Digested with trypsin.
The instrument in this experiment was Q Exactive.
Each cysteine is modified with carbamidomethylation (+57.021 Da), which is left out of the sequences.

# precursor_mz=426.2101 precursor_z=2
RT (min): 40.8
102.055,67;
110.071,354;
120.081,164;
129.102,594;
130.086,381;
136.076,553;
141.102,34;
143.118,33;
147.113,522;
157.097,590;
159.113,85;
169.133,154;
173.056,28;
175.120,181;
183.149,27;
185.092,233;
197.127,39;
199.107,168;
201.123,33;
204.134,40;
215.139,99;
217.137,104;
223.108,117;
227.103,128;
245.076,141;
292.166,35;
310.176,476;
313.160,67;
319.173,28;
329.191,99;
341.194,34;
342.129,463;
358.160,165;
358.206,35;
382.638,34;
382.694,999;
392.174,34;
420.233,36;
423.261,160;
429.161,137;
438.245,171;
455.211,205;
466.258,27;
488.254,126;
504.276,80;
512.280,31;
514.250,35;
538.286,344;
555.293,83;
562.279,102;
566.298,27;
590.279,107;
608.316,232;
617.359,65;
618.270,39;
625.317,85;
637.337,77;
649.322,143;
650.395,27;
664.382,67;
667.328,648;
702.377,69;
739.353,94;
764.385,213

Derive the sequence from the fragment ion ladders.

The 2+ precursor at m/z 426.2101 corresponds to a neutral mass of 850.406 Da.

y series, reading in from the C-terminus, initial value water plus a proton (19.018):
y1 147.113: +128.095 = K
y2 310.176: +163.063 = Y
y3 423.261: +113.085 = L/I
y4 538.286: +115.025 = D
y5 667.328: +129.042 = E
y6 764.385: +97.057 = P
From the end of the y ladder to the whole peptide (MH+): 87.03 = S

b ions in order from the N-terminus, measured from a proton (1.007):
b2 185.092: +184.085 = perhaps P + S (order unknown)
b4 429.161: +244.069 = perhaps D + E, or M(+15.99) + P (order unknown)
Step from the final b ion to the whole peptide (MH+ - H2O): 404.24 = a gap, left open

Matched to SPEDIYK, 850.407 Da calc. The ladders do not distinguish L from I.

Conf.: near certain, 99%
Identified fragments: 102.06 = Imm-E | 129.10 = y1-H2O | 130.09 = y1-NH3 | 136.08 = Imm-Y | 147.11 = y1 | 157.10 = a2 | 185.09 = b2 | 199.11 = int. PE-CO | 227.10 = int. PE | 245.08 = int. ED | 292.17 = y2-H2O | 310.18 = y2 | 342.13 = int. PED | 358.16 = int. EDI | 382.69 = y6(2+) | 423.26 = y3 | 429.16 = b4 | 455.21 = int. PEDI | 538.29 = y4 | 649.32 = y5-H2O | 667.33 = y5 | 764.39 = y6